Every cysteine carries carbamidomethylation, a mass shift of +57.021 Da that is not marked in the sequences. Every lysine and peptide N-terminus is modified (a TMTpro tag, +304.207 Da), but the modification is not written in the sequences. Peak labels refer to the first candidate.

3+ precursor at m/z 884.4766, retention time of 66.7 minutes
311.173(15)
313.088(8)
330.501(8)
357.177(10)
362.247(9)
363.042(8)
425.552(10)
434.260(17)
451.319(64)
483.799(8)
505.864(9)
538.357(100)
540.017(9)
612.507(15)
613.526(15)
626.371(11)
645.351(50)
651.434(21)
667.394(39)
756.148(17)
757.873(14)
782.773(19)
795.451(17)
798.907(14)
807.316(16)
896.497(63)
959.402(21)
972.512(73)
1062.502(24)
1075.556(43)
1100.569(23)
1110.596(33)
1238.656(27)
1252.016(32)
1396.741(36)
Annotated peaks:
m/z 451.319: y1 +K
m/z 667.394: y3 +ES
m/z 795.451: y4 +Q
m/z 896.497: y5 +T
m/z 1110.596: y7 +DV
m/z 1238.656: y8 +Q
m/z 434.260: b1 +E
m/z 645.351: b3 +PN
m/z 972.512: b6 +PMV
m/z 1100.569: b7 +Q
m/z 1396.741: b10-NH3
m/z 357.177: IQD internal
Proposed peptide: EPNPMVQLSIQDVTQESK (0.99)
Elemental formula: C102[13C]14H193N25[15N]4O38S; Calculated monoisotopic mass: 2650.4133 Da; Mass error: -2.0 ppm; Intensity explained: 50%; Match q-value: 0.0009; Source protein: Extended synaptotagmin-1 (ESYT1, Q9BSJ8); Location: 498-515; Protein's organism: Homo sapiens; Precursor neutral mass: 2650.408 Da

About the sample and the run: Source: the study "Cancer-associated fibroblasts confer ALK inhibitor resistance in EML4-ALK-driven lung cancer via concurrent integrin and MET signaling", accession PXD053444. Sampled organism(s): Homo sapiens. Urea lysis, reduction/alkylation, Lys-C digestion, TMTpro 16-plex labelling, pooling, high-pH reversed-phase fractionation into 24 concatenated fractions; nanoLC C18 120-min gradient, Q Exactive HF-X, top-20 DDA. Recorded for this sample: run type: fraction series; extract: whole proteome (no phospho-enrichment); tmt channels: vehicle (DMSO) or ALK inhibitor (AL1), monoculture or coculture with fibroblasts, 4 replicates each; fraction: 12.